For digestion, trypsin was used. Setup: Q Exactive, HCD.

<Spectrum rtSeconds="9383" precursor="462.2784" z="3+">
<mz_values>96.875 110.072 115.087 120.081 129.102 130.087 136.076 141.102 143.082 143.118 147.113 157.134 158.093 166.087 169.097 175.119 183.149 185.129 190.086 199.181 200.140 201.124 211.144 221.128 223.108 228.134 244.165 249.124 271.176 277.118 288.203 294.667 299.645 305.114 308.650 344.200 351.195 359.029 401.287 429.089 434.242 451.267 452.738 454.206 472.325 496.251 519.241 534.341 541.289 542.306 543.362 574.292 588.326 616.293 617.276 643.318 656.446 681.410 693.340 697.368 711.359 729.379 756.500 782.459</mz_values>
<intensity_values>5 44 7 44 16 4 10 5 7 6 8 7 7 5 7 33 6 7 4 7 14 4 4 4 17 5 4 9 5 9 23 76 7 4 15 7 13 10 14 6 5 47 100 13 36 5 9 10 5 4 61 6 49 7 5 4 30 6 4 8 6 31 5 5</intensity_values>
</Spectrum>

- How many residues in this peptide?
  13 amino acid residues.

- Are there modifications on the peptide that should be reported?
  None to report.

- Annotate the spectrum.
  543.362 y5, 472.325 y4, 175.119 y1, 729.379 b7, 656.446 y6, 288.203 y2, 308.650 b6²⁺, 401.287 y3, 519.241 b5, 616.293 b6, 299.645 b6-H2O²⁺, 158.093 y1-NH3, 271.176 y2-NH3

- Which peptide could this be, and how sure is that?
  TSKDSPIIAALIR (confident, 99%)

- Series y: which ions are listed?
  y1, y2, y3, y4, y5 and y6.

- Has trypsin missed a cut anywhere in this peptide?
  Total missed: 1 (after K3).